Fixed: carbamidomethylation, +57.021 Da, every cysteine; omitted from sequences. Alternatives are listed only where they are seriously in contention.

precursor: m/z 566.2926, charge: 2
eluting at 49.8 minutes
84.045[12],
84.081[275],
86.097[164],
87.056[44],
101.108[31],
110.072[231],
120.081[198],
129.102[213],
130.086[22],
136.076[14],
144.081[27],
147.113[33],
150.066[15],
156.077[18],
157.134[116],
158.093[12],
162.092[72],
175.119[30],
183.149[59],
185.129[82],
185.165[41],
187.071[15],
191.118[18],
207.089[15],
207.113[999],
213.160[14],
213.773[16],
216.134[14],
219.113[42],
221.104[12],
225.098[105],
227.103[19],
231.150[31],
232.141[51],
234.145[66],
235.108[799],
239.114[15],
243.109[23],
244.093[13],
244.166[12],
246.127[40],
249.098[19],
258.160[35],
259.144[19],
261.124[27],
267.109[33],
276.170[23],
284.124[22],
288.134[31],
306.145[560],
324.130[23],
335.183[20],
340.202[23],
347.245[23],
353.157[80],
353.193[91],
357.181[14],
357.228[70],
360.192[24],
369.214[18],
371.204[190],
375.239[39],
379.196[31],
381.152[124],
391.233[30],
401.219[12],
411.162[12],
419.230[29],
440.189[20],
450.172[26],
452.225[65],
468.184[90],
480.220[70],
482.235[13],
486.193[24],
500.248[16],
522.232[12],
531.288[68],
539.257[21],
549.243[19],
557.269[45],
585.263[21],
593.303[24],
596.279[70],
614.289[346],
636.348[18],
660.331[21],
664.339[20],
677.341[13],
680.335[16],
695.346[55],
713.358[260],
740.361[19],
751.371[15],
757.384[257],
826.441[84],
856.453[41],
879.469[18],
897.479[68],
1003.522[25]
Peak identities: 147.113 (y1 +K) | 234.145 (y2 +S) | 371.204 (y3 +H) | 500.248 (y4 +E) | 557.269 (y5 +G) | 614.289 (y6 +G) | 713.358 (y7 +V) | 357.181 (y7++) | 826.441 (y8 +L) | 897.479 (y9 +A) | 235.108 (b2 +SF) | 306.145 (b3 +A) | 419.230 (b4 +L) | 129.102 (y1-H2O) | 130.086 (y1-NH3) | 216.134 (y2-H2O) | 353.193 (y3-H2O) | 482.235 (y4-H2O) | 539.257 (y5-H2O) | 596.279 (y6-H2O) | 695.346 (y7-H2O) | 879.469 (y9-H2O) | 288.134 (b3-H2O) | 401.219 (b4-H2O) | 207.113 (a2) | 391.233 (a4) | 157.134 (internal AL-CO) | 185.129 (internal AL) | 185.165 (internal LV-CO) | 187.071 (internal GE) | 191.118 (internal FA-CO) | 207.089 (internal HS-H2O) | 213.160 (internal LV) | 219.113 (internal FA) | 225.098 (internal HS) | 239.114 (internal EH-CO) | 244.093 (internal GGE) | 249.098 (internal EH-H2O) | 267.109 (internal EH) | 324.130 (internal GEH) | 381.152 (internal GGEH) | 411.162 (internal GEHS) | 84.045 (Imm-E-H2O) | 84.081 (Imm-K-NH3) | 86.097 (Imm-L/I) | 101.108 (Imm-K) | 110.072 (Imm-H) | 120.081 (Imm-F)
Interpretation: SFALVGGEHSK
Reliability: confident, 99%
Alternatives: none
Mods: none
Molecular formula: C50H78N14O16
Theoretical neutral mass: 1130.5720 Da
Precursor mass error: -1.2 ppm
Explained intensity: 76%
Bond coverage: 9 of 10
Protein: Catabolite control protein A (ccpA, P67655)
Species: Staphylococcus aureus
Looks chimeric with: KFVPEGIEGR (2+, m/z 566.31): 175.119 (y1) | 232.141 (y2) | 276.170 (b2) | 375.239 (b3) | 531.288 (y5) | 660.331 (y6) | 757.384 (y7) | 856.453 (y8) | 1003.522 (y9)

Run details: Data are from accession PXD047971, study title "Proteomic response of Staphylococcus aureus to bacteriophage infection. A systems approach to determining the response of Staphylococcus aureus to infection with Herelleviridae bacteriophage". Derived from Staphylococcus aureus. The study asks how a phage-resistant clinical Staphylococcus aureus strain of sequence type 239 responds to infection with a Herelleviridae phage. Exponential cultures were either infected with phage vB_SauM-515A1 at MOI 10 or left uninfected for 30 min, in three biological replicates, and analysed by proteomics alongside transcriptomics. The proteins underwent trypsin digestion. The measurements were made on Q Exactive HF.